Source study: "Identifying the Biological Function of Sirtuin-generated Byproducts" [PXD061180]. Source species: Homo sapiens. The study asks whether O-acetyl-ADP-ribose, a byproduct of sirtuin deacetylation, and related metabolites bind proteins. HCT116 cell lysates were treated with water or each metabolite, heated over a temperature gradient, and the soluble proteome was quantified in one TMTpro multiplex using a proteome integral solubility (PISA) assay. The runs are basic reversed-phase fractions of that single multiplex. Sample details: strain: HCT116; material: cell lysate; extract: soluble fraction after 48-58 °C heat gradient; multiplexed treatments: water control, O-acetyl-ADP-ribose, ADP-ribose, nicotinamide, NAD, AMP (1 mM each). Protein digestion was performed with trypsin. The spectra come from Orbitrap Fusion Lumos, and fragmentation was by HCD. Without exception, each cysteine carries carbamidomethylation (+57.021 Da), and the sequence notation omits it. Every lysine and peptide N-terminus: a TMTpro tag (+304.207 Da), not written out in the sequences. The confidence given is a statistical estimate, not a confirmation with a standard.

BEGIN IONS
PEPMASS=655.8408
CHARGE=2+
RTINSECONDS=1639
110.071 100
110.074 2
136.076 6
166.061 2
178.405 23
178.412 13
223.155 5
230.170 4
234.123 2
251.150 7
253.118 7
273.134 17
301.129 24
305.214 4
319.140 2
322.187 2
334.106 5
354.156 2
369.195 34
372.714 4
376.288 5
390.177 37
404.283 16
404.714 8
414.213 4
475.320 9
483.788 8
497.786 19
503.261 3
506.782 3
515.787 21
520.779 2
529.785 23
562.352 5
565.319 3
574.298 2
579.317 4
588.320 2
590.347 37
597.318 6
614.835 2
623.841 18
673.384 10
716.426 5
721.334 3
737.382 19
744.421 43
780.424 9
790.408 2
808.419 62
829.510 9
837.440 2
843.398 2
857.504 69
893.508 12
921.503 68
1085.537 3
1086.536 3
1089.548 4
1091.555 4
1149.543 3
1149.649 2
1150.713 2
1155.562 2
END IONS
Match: VADM[Oxidation]ALHYA
Estimated probability: 0.99
Other candidates: none
Modifications: oxidation on M4
Theoretical neutral mass: 1309.6661 Da
Mass error: +0.7 ppm
Bond coverage: 7 of 8
Protein: T-complex protein 1 subunit theta (CCT8, P50990)
Residues: 297-305
Neutral mass: 1309.667 Da
Fragment assignments: 253.118 y2 | 390.177 y3 | 503.261 y4 | 574.298 y5 | 721.334 y6 | 404.283 b1 | 475.320 b2 | 590.347 b3 | 737.382 b4 | 808.419 b5 | 921.503 b6 | 529.785 b7^2 | 843.398 y8-64 | 673.384 b4-64 | 744.421 b5-64 | 790.408 b5-18 | 857.504 b6-64 | 520.779 b7-18^2 | 376.288 a1 | 562.352 a3 | 780.424 a5 | 893.508 a6 | 623.841 p-64^2 | 223.155 LH-28 internal | 251.150 LH internal | 273.134 HY-28 internal | 301.129 HY internal | 322.187 ALH internal | 334.106 ADM[Oxidation] internal | 414.213 LHY internal | 110.071 imm. H | 136.076 imm. Y | 305.214 tag ion